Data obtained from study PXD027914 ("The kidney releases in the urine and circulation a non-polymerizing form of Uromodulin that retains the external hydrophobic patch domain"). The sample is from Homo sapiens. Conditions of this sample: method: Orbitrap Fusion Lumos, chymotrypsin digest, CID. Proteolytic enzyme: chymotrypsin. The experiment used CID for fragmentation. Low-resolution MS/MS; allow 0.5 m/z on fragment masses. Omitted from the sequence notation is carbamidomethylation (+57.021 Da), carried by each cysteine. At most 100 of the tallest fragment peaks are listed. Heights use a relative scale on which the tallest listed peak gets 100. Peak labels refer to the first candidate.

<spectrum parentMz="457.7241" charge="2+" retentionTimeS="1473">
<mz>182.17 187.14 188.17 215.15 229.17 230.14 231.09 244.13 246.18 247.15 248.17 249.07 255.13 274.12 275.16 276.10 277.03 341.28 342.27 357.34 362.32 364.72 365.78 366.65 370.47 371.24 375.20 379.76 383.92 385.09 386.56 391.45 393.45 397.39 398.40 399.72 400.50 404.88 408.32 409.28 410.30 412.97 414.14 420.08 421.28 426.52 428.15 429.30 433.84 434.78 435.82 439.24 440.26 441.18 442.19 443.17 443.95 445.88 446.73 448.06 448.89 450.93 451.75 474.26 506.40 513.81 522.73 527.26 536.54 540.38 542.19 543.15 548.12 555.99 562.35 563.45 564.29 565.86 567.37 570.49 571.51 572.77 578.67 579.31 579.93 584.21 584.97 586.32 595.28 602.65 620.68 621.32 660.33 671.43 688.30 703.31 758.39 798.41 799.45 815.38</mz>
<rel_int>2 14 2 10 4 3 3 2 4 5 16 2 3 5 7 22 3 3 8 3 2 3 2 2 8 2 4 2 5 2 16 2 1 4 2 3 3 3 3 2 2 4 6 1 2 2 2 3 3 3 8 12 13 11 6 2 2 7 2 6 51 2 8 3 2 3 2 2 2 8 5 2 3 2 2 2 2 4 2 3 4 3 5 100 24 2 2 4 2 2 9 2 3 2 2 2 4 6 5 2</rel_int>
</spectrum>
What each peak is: 255.13 (y(2) +VH), 370.47 (y(3) +D), 540.38 (y(5) +VA), 671.43 (y(6) +M), 758.39 (y(7) +S), 375.20 (b(4)), 474.26 (b(5) +V), 660.33 (b(7) +AD), 527.26 (b(6)-H2O), 448.89 (p-H2O++)
Candidate: VGSMVADVH
Estimated confidence: probable
Not ruled out: nothing close
PTMs: none; Calculated mass: 913.4328 Da; Mass error: +1.0 ppm; Backbone bonds with an ion: 6 of 8; Specificity: one end was not made by the enzyme; Stretches of unproven order: V1-G2, V8-H9